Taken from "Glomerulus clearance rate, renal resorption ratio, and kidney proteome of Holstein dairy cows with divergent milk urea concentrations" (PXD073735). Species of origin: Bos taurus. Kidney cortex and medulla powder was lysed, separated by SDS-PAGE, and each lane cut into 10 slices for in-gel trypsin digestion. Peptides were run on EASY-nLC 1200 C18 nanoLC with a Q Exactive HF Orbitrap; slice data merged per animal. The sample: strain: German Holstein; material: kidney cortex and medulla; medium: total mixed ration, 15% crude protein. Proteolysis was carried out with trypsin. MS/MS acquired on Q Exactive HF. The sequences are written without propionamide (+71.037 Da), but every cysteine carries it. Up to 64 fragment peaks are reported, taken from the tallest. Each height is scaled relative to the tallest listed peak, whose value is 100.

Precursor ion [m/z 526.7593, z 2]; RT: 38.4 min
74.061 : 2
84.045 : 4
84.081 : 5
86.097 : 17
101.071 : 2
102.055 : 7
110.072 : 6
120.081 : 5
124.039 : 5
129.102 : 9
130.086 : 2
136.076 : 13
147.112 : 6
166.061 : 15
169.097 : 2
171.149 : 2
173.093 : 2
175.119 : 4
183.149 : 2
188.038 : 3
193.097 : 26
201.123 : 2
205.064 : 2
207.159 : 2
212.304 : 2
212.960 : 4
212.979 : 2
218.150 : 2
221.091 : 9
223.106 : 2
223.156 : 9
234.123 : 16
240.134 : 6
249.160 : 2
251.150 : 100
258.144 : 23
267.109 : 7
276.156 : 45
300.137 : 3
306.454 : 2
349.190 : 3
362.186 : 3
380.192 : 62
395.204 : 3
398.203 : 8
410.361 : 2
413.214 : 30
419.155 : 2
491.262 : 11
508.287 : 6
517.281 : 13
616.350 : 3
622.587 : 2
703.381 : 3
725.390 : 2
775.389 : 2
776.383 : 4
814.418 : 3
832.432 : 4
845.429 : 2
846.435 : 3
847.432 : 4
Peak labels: 84.045 is imm(E-H2O); 84.081 is imm(K-NH3); 102.055 is imm(E); 129.102 is y1-H2O; 130.086 is y1-NH3; 136.076 is imm(Y); 147.112 is y1; 193.097 is a2; 201.123 is y2-NH3; 218.150 is y2; 221.091 is b2; 349.190 is y3; 419.155 is b4-H2O; 517.281 is y5; 616.350 is y6; 703.381 is y7; 814.418 is y8-H2O; 832.432 is y8
First choice: GYESVPAMAK
Assignment confidence: 99%
Calculated mass: 1051.5008 Da
Error: +3.1 ppm
Matched intensity: 21%
Species: Bos taurus
Precursor neutral mass: 1051.504 Da
Stretches of unproven order: G1-Y2, P6-A7